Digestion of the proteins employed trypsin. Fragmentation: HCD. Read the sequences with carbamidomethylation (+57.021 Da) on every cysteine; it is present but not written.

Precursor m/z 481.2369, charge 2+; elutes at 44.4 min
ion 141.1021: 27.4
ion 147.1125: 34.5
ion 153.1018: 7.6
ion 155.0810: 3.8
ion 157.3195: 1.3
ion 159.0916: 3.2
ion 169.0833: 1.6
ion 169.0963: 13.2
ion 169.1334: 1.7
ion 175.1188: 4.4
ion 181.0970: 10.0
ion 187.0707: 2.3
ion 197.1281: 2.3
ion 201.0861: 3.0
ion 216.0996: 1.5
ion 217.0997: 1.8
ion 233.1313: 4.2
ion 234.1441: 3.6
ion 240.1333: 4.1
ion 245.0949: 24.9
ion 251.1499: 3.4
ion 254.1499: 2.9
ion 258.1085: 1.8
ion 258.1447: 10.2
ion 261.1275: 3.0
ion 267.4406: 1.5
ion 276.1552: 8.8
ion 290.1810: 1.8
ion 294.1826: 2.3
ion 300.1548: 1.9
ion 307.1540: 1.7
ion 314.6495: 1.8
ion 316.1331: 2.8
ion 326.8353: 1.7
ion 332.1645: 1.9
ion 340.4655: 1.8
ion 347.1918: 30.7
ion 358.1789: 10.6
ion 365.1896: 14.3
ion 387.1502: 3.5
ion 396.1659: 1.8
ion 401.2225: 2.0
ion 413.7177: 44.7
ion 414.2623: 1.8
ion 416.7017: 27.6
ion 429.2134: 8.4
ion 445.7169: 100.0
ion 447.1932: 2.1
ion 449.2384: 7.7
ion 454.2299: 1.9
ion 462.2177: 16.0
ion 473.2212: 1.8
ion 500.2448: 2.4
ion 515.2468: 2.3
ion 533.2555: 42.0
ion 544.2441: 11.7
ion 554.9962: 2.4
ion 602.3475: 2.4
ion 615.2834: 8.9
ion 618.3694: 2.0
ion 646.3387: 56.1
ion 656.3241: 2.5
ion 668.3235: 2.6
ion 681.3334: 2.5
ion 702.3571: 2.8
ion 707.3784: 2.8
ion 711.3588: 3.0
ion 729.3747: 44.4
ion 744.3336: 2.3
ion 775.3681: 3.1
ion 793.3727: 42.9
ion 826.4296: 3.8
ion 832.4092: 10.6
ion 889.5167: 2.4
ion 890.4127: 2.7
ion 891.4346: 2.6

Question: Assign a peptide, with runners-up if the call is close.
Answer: APM(ox)IADAEK (confident, 99%)

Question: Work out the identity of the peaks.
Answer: a2 at 141.10 | y1 at 147.11 | b2 at 169.10 | int(AD) at 187.07 | int(AE) at 201.09 | int(PM(ox)-CO) at 217.10 | int(M(ox)I-CO) at 233.13 | int(PM(ox)) at 245.09 | int(ADA) at 258.11 | y2-H2O at 258.14 | int(M(ox)I) at 261.13 | y2 at 276.16 | int(IAD) at 300.15 | b3 at 316.13 | int(M(ox)IA) at 332.16 | y3 at 347.19 | int(PM(ox)I) at 358.18 | int(ADAE) at 387.15 | a4 at 401.22 | y8-CH4SO++ at 413.72 | b4 at 429.21 | y8++ at 445.72 | int(M(ox)IAD) at 447.19 | prec-CH4SO++ at 449.24 | y4 at 462.22 | y5-H2O at 515.25 | y5 at 533.26 | int(PM(ox)IAD) at 544.24 | b6 at 615.28 | y6 at 646.34 | y7-CH4SO at 729.37 | y7-H2O at 775.37 | y7 at 793.37 | y8-CH4SO at 826.43